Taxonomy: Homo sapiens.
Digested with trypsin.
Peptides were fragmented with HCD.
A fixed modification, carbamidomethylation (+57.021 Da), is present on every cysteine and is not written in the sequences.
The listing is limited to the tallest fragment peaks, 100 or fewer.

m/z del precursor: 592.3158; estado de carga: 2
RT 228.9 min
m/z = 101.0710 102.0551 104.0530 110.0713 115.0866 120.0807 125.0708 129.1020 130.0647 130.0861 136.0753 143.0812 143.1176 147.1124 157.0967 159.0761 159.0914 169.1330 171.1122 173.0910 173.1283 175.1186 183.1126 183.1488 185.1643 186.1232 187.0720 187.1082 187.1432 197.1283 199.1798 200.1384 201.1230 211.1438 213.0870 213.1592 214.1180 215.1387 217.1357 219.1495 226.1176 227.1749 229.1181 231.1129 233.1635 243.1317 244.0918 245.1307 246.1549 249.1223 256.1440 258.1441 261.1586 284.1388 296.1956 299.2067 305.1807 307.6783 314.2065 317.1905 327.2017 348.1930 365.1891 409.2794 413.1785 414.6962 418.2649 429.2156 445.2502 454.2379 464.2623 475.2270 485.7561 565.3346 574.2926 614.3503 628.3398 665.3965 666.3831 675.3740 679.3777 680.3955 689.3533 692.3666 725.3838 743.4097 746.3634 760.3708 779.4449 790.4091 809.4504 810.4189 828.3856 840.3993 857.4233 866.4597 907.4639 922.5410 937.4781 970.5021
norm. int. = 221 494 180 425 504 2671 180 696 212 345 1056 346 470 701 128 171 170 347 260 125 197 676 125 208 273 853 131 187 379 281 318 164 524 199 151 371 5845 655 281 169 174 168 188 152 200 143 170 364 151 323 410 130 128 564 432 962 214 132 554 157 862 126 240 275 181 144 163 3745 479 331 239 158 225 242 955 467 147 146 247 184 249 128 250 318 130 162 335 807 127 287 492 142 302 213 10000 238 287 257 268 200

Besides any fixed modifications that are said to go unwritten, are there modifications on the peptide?
The answer is yes: carbamylation on the N-terminus.

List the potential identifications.
* [Carbamyl]-GLIPWEQAAR | 99%

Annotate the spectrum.
ion	m/z
y7	857.4233
b2	214.1180
y7²⁺	429.2156
a3	299.2067
y5	574.2926
b3	327.2017
a2	186.1232
y6	760.3708
y1	175.1186
int(PW)	284.1388
int(AA-CO)	115.0866
imm. E	102.0551
y4	445.2502
int(PW-CO)	256.1440
int(AA)	143.0812
int(LI-CO)	199.1798
y8²⁺	485.7561
imm. Q	101.0710
y7-NH3	840.3993
int(IP-CO)	183.1488
y8	970.5021
int(IP)	211.1438
int(PWE)	413.1785
imm. W	159.0914
int(LI)	227.1749
y3	317.1905
y2	246.1549

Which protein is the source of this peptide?
Epiplakin (EPPK1, P58107), residues 1029 to 1038.

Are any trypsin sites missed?
Missed sites: 0.

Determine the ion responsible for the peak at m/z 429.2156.
The ion at m/z 429.2156 is y7²⁺, corresponding to the last 7 residues (PWEQAAR), charge 2+.

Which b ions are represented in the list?
b2 and b3.